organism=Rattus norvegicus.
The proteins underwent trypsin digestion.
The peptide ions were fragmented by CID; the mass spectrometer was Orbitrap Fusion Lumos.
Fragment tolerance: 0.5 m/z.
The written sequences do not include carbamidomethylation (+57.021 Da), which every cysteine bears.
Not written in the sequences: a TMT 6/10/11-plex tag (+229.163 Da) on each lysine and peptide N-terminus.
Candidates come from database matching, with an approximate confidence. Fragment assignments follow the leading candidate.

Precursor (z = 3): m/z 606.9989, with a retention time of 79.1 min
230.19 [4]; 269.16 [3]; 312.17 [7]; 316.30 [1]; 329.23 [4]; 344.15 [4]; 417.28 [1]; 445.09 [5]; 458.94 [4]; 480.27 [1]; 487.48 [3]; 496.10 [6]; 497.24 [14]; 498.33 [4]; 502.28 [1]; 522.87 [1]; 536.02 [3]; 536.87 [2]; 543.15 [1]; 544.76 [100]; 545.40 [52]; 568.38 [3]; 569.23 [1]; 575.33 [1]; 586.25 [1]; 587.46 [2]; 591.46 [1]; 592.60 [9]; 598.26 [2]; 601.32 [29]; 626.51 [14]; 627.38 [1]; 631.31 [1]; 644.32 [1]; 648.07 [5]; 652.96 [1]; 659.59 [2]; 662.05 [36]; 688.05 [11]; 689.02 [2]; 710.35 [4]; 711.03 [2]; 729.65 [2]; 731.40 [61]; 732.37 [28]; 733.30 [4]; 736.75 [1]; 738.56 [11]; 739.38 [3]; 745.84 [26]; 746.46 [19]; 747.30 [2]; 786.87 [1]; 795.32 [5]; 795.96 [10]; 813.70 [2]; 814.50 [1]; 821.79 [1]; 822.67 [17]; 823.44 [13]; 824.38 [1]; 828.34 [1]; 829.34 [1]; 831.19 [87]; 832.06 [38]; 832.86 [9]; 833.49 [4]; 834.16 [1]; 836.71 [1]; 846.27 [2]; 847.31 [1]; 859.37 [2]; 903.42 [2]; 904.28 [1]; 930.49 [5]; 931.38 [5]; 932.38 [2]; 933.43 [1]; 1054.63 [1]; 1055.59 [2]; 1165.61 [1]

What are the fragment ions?
329.23: y3 +PGR; 497.24: y5 +PA; 568.38: y6 +A; 731.40: y7 +Y; 846.27: y8 +D; 903.42: y9 +G; 688.05: y12++ +GGK; 738.56: y13++ +T; 344.15: b1 +N; 445.09: b2 +T; 487.48: b6++; 544.76: b7++ +D; 626.51: b8++ +Y; 662.05: b9++ +A; 710.35: b10++ +P; 745.84: b11++ +A; 822.67: b13++ +PG; 312.17: y3-NH3; 601.32: precursor-H2O+++; 498.33: y5 M+1; 569.23: y6 M+1; 732.37: y7 M+1; 847.31: y8 M+1; 904.28: y9 M+1

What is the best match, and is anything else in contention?
NTGGKGDYAPAPGR
How sure: 0.99

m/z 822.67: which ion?
That peak, m/z 822.67, is b13++: the first 13 residues (NTGGKGDYAPAPG), charge 2+.

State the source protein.
Rt1.aa protein (RT1-A, B2RYE7), residues 342 to 355; it is shared, with other genes numbering 5.